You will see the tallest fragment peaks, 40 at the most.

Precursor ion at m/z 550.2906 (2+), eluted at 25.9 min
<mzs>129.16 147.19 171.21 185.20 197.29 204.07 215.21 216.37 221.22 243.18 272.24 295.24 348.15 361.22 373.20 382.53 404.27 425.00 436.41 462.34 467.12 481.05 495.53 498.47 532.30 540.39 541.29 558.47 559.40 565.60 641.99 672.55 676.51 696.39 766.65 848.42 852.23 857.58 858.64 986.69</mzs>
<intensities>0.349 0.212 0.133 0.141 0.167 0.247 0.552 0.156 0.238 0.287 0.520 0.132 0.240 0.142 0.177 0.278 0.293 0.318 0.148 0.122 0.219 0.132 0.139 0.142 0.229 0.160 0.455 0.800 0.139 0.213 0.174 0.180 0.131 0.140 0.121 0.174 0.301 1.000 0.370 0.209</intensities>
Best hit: LEGQNPGGSIK
ID confidence: firm
Runners-up: -
Formula: C46H78N14O17
Calculated mass: 1098.5669 Da
Precursor mass error: -0.3 ppm
Intensity explained: 55%
Bond coverage: 6 of 10
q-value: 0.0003
Neutral mass: 1098.567 Da
Residues whose order the peaks leave open: G3-Q4, P6-G7, G8-I10
Identified fragments: 129.16 is y1-H2O+; 147.19 is y1+; 215.21 is a2+; 243.18 is b2+; 272.24 is a3+; 404.27 is y4+; 540.39 is y6-H2O+; 541.29 is parent-H2O++; 558.47 is y6+; 559.40 is y6+ isotope; 672.55 is y7+; 696.39 is b7+; 857.58 is y9+; 858.64 is y9+ isotope; 986.69 is y10+

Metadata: Proteins were digested with trypsin. Frag. method: HCD. The fragment scans are low resolution (about ±0.5 m/z).